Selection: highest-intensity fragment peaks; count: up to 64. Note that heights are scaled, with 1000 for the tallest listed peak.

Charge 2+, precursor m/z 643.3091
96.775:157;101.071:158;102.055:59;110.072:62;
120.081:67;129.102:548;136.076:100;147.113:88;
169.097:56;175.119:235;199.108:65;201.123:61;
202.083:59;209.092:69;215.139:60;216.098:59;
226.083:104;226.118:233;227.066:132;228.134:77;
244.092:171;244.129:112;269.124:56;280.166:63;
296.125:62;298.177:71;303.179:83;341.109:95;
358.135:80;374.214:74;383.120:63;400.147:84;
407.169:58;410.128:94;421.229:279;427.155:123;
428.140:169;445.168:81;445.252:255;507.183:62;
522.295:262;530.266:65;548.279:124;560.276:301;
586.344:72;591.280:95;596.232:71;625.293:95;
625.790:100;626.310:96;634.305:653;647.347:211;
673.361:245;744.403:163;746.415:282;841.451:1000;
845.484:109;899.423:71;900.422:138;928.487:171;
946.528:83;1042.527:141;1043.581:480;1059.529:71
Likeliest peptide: QDNSPALDAAQR, probability 0.99
Molecular formula: C51H84N18O21
Precursor error: -1.7 ppm
Share of listed intensity explained: 51%
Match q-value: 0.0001
Precursor neutral mass: 1284.604 Da
Residues the ladder does not order: Q1-D2
Ions assigned:
* 841.451 = y8
* 634.305 = precursor-H2O(2+)
* 560.276 = y5
* 421.229 = y8(2+)
* 445.252 = y4
* 673.361 = y6
* 175.119 = y1
* 244.092 = b2
* 928.487 = y9
* 428.140 = b4-NH3
* 744.403 = y7
* 101.071 = a1
* 1042.527 = y10
* 227.066 = b2-NH3
* 427.155 = b4-H2O
* 226.083 = b2-H2O
* 341.109 = b3-NH3
* 303.179 = y2
* 445.168 = b4
* 358.135 = b3
* 374.214 = y3
* 596.232 = b6-NH3
* 216.098 = a2
* 202.083 = internal-NS
* 169.097 = internal-PA

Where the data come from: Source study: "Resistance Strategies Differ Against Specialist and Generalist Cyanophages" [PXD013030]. Sample conditions: organism: Synechococcus; treatment: cyanophage infection. For digestion, trypsin was used. MS/MS on Q Exactive, fragmentation by HCD.